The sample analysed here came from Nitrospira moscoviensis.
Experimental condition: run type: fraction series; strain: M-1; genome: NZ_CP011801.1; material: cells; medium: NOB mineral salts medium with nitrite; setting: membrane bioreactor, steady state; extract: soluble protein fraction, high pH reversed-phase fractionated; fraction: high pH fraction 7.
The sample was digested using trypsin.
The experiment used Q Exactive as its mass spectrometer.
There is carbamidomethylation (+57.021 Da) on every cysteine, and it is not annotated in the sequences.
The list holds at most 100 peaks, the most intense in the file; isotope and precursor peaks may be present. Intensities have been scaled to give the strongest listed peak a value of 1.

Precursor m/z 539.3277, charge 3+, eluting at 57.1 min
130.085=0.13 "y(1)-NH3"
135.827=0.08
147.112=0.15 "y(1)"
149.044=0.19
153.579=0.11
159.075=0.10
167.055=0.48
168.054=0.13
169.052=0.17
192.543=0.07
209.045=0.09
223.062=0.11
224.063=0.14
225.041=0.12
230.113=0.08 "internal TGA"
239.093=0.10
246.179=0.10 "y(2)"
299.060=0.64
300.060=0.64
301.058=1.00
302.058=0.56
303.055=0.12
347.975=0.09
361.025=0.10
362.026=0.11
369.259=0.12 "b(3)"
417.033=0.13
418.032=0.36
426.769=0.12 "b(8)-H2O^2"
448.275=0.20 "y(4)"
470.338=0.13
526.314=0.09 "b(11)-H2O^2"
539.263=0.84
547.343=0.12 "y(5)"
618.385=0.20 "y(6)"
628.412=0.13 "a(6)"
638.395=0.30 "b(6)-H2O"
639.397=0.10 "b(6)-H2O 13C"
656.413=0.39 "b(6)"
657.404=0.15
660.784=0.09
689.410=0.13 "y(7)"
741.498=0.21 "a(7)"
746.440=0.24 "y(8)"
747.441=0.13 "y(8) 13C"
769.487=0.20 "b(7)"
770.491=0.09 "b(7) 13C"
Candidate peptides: {"RVLLSSLTGAAVTTVK": "99%"}
Mods: none; Formula: C71H130N20O22; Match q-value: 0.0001; Protein's organism: Nitrospira moscoviensis; Measured neutral mass: 1614.961 Da